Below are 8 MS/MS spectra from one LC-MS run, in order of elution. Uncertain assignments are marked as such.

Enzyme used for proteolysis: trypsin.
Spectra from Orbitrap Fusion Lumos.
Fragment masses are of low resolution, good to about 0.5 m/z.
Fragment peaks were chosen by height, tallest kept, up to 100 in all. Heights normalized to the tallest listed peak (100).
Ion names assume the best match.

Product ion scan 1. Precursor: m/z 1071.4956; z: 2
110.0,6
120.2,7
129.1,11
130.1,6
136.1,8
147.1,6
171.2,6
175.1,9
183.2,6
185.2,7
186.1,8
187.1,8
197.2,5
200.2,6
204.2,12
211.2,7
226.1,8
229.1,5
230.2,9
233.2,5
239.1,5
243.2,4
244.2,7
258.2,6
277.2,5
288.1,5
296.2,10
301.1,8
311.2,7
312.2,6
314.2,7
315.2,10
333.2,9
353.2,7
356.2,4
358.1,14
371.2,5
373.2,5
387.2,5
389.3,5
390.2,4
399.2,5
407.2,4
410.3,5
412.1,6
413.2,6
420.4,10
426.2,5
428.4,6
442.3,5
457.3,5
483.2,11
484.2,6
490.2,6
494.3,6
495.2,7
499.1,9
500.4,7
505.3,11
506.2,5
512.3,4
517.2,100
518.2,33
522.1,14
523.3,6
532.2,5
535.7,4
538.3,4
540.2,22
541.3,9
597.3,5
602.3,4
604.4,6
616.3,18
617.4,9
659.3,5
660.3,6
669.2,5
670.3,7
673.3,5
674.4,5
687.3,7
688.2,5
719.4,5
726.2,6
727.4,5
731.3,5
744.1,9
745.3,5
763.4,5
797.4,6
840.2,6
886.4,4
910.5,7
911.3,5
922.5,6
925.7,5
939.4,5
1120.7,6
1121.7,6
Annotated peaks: 147.1 -> y1 +K, 204.2 -> y2 +G, 333.2 -> y3 +E, 420.4 -> y4 +S, 517.2 -> y5 +P, 616.3 -> y6 +V, 763.4 -> y7 +F, 910.5 -> y8 +F, 426.2 -> b5, 483.2 -> b6 +G, 540.2 -> b7 +G, 687.3 -> b8 +F, 744.1 -> b9 +G, 129.1 -> y1-18, 186.1 -> y2-18, 187.1 -> y2-17, 315.2 -> y3-18, 522.1 -> b7-18, 669.2 -> b8-18, 670.3 -> b8-17, 726.2 -> b9-18, 244.2 -> a3, 301.1 -> a4, 512.3 -> a7, 659.3 -> a8, 136.1 -> Y immonium, 518.2 -> y5 isotope, 523.3 -> b7-18 isotope, 541.3 -> b7 isotope, 617.4 -> y6 isotope, 745.3 -> b9 isotope, 911.3 -> y8 isotope
Match: EAAGN[-17.0265]GGFGYDPIFFVPSEGK [70%]

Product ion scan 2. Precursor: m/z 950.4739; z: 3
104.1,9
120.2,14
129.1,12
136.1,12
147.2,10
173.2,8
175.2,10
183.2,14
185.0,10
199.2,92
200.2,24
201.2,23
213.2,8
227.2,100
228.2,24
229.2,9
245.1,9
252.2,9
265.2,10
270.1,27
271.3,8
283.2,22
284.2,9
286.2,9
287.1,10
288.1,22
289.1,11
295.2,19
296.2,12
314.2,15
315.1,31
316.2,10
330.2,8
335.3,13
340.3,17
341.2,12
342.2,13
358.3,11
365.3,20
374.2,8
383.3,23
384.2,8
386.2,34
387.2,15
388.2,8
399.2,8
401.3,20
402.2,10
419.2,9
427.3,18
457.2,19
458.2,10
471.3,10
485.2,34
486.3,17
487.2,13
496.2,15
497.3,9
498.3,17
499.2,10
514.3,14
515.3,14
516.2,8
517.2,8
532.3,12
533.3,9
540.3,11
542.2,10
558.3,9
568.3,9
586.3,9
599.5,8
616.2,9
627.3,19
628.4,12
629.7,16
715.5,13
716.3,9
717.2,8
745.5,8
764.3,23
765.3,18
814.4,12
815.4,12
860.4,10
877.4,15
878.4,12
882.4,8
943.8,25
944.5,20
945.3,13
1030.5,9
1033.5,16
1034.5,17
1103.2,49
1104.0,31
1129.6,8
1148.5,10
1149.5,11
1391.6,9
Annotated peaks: 175.2 -> y1 +R, 616.2 -> y5, 245.1 -> b2 +DE, 586.3 -> b5 +KNV, 386.2 -> b7^2 +NA, 1033.5 -> b9 +DM[+15.9949], 1391.6 -> b13, 498.3 -> y4-17, 227.2 -> b2-18, 568.3 -> b5-18, 558.3 -> y10^2 or a5
Match: DEKNVNADM[+15.9949]ATGEIEVLASDLTIINR picked at isotope +2 [99%]
Molecular formula: C118H199N33O46S | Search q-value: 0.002

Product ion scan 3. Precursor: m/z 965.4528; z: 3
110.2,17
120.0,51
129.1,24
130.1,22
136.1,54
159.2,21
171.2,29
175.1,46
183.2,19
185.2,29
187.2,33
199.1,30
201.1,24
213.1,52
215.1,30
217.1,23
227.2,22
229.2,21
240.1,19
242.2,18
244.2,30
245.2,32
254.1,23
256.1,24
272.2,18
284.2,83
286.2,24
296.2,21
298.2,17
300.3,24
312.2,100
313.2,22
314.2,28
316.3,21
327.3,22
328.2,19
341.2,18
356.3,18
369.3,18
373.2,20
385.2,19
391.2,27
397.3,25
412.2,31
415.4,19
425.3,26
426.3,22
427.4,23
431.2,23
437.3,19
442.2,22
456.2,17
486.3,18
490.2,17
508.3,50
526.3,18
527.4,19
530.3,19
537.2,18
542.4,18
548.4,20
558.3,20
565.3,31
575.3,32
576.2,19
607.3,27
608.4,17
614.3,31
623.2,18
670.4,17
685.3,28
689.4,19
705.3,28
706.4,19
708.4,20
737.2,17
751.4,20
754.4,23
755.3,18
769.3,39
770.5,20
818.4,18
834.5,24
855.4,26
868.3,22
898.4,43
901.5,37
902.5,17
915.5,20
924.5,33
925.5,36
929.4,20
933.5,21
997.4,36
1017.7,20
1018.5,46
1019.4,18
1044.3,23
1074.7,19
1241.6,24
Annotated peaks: 175.1 -> y1 +R, 901.5 -> y8, 244.2 -> b2 +SR, 705.3 -> b6, 868.3 -> b7 +Y, 997.4 -> b8 +E, 412.2 -> y4-18, 298.2 -> b3-17, 385.2 -> b4-17, 558.3 -> y5 or b5, 120.0 -> F immonium, 136.1 -> Y immonium, 902.5 -> y8 isotope
Match: SRASRM[+15.9949]YEFSDMAEVESTLEQLAAR picked at isotope +1 [35%]; else SRASRMYEFSDM[+15.9949]AEVESTLEQLAAR picked at isotope +1 [5%]
The site of the modification is ambiguous.

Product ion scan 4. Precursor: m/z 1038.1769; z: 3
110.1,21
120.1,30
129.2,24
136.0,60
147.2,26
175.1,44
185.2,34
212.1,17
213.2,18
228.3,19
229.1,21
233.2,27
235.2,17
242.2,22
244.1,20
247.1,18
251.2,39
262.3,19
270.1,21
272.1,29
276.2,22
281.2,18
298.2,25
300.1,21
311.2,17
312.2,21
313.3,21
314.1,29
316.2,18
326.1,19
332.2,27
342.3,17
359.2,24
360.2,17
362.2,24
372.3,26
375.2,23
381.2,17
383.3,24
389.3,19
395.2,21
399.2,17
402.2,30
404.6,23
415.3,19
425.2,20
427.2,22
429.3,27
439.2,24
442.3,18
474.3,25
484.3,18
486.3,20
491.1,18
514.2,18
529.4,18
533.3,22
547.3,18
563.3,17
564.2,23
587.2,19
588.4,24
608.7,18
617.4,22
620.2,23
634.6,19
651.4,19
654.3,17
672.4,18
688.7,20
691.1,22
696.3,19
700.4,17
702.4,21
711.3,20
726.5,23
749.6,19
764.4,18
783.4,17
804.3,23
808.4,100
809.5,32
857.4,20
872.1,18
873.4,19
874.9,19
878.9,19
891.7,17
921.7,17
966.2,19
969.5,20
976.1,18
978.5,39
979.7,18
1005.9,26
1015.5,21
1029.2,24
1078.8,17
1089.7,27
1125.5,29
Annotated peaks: 175.1 -> y1 +R, 276.2 -> y2 +T, 389.3 -> y3 +I, 654.3 -> y5 +QH, 711.3 -> y6 +G, 808.4 -> y7 +P, 978.5 -> y9 +GI, 1125.5 -> y10 +F, 251.2 -> b2 +YS, 564.2 -> b5-18, 110.1 -> H immonium, 120.1 -> F immonium, 136.0 -> Y immonium, 809.5 -> y7 isotope, 979.7 -> y9 isotope
Match: YSETTLTDNPDFLM[+15.9949]LASAFGIPGQHITR picked at isotope +1 [85%]
Molecular formula: C138H211N35O45S | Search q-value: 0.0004

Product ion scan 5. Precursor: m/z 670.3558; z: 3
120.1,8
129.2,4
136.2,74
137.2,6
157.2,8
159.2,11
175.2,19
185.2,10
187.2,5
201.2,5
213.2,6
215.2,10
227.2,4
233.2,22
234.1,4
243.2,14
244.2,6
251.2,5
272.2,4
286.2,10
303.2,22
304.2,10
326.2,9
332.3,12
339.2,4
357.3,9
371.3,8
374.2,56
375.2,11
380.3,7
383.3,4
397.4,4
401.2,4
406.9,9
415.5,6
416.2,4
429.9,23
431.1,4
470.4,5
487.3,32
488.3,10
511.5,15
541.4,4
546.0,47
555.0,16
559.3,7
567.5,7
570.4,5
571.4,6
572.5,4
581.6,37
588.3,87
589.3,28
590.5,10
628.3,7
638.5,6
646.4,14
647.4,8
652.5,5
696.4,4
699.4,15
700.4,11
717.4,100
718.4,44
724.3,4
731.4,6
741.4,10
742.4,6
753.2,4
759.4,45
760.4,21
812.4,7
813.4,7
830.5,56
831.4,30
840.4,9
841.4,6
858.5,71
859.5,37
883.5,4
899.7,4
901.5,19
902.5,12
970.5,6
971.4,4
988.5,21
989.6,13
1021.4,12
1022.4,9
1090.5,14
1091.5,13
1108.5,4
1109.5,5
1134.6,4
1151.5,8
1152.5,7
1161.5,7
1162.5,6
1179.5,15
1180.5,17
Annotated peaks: 175.2 -> y1 +R, 303.2 -> y2 +Q, 374.2 -> y3 +A, 487.3 -> y4 +L, 588.3 -> y5 +T, 717.4 -> y6 +E, 830.5 -> y7 +L, 901.5 -> y8 +A, 988.5 -> y9 +S, 646.4 -> b6, 759.4 -> b7 +I, 380.3 -> b7^2, 858.5 -> b8 +V, 429.9 -> b8^2, 1021.4 -> b9 +Y, 511.5 -> b9^2, 1108.5 -> b10 +S, 555.0 -> b10^2, 1179.5 -> b11 +A, 157.2 -> y1-18, 570.4 -> y5-18, 571.4 -> y5-17, 699.4 -> y6-18, 970.5 -> y9-18, 1134.6 -> y10-17, 628.3 -> b6-18, 741.4 -> b7-18, 840.4 -> b8-18, 546.0 -> b10-18^2, 731.4 -> a7, 136.2 -> Y immonium, 375.2 -> y3 isotope, 488.3 -> y4 isotope, 589.3 -> y5 isotope, 647.4 -> b6 isotope, 718.4 -> y6 isotope, 760.4 -> b7 isotope, 831.4 -> y7 isotope, 859.5 -> b8 isotope, 902.5 -> y8 isotope, 971.4 -> y9-18 isotope, 989.6 -> y9 isotope, 1022.4 -> b9 isotope
Match: KS[+27.9949]TAETIVYSALETLAQR [65%]; else [+27.9949]-KSTAETIVYSALETLAQR [15%]
The site of the modification is ambiguous.

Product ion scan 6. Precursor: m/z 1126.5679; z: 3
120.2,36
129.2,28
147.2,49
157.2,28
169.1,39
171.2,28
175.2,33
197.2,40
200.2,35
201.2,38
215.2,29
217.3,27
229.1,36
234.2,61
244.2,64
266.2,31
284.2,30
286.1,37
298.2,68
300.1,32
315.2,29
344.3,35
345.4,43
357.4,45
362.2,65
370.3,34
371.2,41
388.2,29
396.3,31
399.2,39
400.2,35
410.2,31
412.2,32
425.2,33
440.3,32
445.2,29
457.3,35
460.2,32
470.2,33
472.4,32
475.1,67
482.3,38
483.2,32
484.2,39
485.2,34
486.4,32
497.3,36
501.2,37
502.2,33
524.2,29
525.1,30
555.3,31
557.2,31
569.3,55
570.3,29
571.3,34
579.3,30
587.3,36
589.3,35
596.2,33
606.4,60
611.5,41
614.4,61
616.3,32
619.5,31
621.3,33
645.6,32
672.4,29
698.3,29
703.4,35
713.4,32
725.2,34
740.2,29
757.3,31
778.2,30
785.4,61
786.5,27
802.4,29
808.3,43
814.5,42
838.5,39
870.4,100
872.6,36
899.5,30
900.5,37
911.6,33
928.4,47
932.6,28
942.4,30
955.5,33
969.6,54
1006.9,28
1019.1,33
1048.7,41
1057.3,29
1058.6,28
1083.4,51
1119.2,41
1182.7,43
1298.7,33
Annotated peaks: 147.2 -> y1 +K, 234.2 -> y2 +S, 362.2 -> y3 +Q, 606.4 -> y5 +ML, 870.4 -> y7 +TY, 899.5 -> y15^2, 171.2 -> b2 +AV, 399.2 -> b4 +VE, 569.3 -> b6 +GL, 698.3 -> b7 +E, 955.5 -> b10 +GSL, 1182.7 -> b12 +NI
Match: AVVEGLEGSLNIPVSDAIN[+0.9840]WTNNITYMLQSK [35%]; else AVVEGLEGSLNIPVSDAINWTN[+0.9840]NITYMLQSK [30%]; else AVVEGLEGSLNIPVSDAINWTNN[+0.9840]ITYMLQSK [25%]

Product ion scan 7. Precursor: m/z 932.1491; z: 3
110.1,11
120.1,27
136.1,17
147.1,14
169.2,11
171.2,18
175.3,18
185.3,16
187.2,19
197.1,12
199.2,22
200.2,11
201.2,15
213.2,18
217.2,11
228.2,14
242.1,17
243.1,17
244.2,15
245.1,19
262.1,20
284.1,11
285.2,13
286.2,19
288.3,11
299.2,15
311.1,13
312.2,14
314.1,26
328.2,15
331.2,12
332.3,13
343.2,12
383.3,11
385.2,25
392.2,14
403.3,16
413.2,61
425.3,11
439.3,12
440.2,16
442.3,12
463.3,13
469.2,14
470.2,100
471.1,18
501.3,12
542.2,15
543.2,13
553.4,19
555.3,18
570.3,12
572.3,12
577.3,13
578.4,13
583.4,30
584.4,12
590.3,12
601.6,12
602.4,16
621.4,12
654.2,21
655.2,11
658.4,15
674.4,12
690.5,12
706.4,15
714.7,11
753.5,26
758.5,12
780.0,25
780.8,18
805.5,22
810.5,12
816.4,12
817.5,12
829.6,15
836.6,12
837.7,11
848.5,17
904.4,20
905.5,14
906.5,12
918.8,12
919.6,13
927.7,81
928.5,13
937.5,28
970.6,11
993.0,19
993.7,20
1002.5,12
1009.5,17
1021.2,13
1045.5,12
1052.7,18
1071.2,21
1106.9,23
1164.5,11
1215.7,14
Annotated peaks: 175.3 -> y1 +R, 312.2 -> y2 +H, 440.2 -> y3 +Q, 553.4 -> y4 +L, 753.5 -> y6 +TV, 937.5 -> y8 +AL, 1052.7 -> y9 +D, 1215.7 -> y10 +Y, 829.6 -> y14^2, 927.7 -> y16^2 +PV, 993.0 -> y17^2 +M, 1071.2 -> y19^2 +GV, 1106.9 -> y20^2 +A, 314.1 -> b3 +C[+39.9949]GI, 413.2 -> b4 +V, 470.2 -> b5 +G, 583.4 -> b6 +I, 810.5 -> b9 +AGV, 690.5 -> b14^2, 848.5 -> y7-18, 385.2 -> a4, 555.3 -> a6, 110.1 -> H immonium, 136.1 -> Y immonium, 471.1 -> b5 isotope, 584.4 -> b6 isotope
Match: C[+39.9949]GIVGIAGVMPVNQSIYDALTVLQHR [75%]

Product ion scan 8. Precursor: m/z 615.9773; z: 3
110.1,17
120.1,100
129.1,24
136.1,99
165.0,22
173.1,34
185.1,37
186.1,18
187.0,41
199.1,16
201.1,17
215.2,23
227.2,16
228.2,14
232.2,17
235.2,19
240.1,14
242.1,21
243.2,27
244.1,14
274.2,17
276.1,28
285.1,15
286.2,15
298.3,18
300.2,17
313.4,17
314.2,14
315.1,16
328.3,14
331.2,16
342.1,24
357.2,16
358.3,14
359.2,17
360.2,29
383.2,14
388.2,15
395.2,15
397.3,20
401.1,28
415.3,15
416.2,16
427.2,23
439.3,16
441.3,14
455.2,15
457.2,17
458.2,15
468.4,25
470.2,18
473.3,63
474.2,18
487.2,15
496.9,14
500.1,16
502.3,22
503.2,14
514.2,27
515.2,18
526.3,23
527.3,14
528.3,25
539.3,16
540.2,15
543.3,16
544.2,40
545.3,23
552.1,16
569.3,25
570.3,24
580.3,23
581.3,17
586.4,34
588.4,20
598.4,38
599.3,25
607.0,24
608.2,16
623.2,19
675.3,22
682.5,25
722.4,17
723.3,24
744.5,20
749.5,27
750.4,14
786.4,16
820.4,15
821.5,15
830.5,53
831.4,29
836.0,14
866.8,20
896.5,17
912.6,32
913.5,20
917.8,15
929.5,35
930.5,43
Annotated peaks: 232.2 -> y2 +GR, 360.2 -> y3 +Q, 473.3 -> y4 +I, 544.2 -> y5 +A, 744.5 -> y7 +EA, 930.5 -> y9 +GE, 199.1 -> b2-18, 300.2 -> b3-18, 474.2 -> y4 isotope
Match: DTTTIIDGVGEEAAIQGR [90%]
Molecular formula: C76H128N22O31 | Mass error: -0.8 ppm